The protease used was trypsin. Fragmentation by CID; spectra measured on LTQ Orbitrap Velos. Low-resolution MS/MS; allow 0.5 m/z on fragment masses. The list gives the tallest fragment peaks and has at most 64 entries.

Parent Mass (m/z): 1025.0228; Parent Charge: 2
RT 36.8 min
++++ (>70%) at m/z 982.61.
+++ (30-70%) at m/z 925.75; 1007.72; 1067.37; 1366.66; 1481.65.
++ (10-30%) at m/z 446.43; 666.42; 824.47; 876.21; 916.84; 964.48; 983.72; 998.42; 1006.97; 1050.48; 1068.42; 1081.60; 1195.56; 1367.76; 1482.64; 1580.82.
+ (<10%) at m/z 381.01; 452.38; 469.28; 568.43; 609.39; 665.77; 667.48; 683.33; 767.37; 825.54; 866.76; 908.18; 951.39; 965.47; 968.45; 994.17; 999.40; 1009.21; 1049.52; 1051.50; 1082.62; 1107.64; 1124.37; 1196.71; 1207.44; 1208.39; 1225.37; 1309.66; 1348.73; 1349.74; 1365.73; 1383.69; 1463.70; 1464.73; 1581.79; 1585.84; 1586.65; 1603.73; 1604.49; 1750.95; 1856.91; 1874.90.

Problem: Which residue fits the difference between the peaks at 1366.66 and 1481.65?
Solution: The difference is 114.99, which corresponds to aspartate (D), residue mass 115.03.

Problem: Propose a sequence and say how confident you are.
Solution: AQVGLVDGNNVGTGTGYGTLR
Confidence: 99%

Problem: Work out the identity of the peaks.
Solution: 446.43 y4 | 452.38 b5-17 | 469.28 b5 | 568.43 b6 | 609.39 y5 | 666.42 y6 or b7-17 | 683.33 b7 | 767.37 y7 | 824.47 y8 | 825.54 y8 M+1 | 876.21 y18^2 | 925.75 y19^2 or y9 | 951.39 b10-17 | 964.48 y10-18 | 968.45 b10 | 982.61 y10 | 983.72 y10 M+1 | 1049.52 b11-18 | 1050.48 b11-17 | 1051.50 b11-17 M+1 | 1067.37 b11 | 1068.42 b11 M+1 | 1081.60 y11 | 1082.62 y11 M+1 | 1107.64 b12-17 | 1195.56 y12 | 1196.71 y12 M+1 | 1207.44 b13-18 | 1309.66 y13 | 1348.73 y14-18 | 1349.74 y14-17 | 1365.73 b15-18 | 1366.66 y14 | 1367.76 y14 M+1 | 1383.69 b15 | 1463.70 y15-18 | 1464.73 y15-17 | 1481.65 y15 | 1482.64 y15 M+1 | 1580.82 y16 | 1581.79 y16 M+1 | 1585.84 b17-18 | 1586.65 b17-17 | 1603.73 b17 | 1750.95 y18 | 1856.91 b20-18 | 1874.90 b20

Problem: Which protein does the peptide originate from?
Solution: Right handed beta helix domain-containing protein (HYQ45_008337, A0A8I2ZLP5), residues 211 to 231 (other genes whose proteins hold it: 3).

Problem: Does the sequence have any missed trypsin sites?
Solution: No missed cleavages.